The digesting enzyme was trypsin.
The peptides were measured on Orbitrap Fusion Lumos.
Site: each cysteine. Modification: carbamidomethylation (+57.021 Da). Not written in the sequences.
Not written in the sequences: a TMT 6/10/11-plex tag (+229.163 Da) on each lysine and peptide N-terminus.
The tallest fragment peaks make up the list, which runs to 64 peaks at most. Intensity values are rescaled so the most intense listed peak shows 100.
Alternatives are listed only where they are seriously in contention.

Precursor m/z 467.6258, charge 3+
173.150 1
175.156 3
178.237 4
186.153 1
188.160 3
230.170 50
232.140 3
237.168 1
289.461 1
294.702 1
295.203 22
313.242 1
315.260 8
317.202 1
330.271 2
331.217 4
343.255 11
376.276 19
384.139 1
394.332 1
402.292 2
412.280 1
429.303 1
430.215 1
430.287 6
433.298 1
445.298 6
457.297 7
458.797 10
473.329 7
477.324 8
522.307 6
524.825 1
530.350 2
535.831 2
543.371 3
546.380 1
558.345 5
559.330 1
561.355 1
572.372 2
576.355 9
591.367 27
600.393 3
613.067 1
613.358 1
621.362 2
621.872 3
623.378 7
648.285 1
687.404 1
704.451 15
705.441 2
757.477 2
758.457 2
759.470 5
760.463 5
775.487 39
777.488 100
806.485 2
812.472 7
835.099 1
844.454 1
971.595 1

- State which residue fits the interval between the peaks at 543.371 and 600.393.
  The gap equals 57.022 and corresponds to glycine (G), which has a residue mass of 57.021.

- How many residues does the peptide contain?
  9 amino acid residues.

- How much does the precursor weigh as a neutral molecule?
  1399.856 Da [(m/z − 1.00728) × 3].

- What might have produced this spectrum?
  TVIGPDGRK
Estimated confidence: 99%

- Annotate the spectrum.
  376.276 -> y1; 295.203 -> y3++; 535.831 -> y8++; 331.217 -> b1; 430.287 -> b2; 543.371 -> b3; 600.393 -> b4; 812.472 -> b6; 572.372 -> y3-NH3; 687.404 -> y4-NH3; 412.280 -> b2-H2O; 402.292 -> a2; 230.170 -> whole tag

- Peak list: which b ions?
  b1, b2, b3, b4 and b6.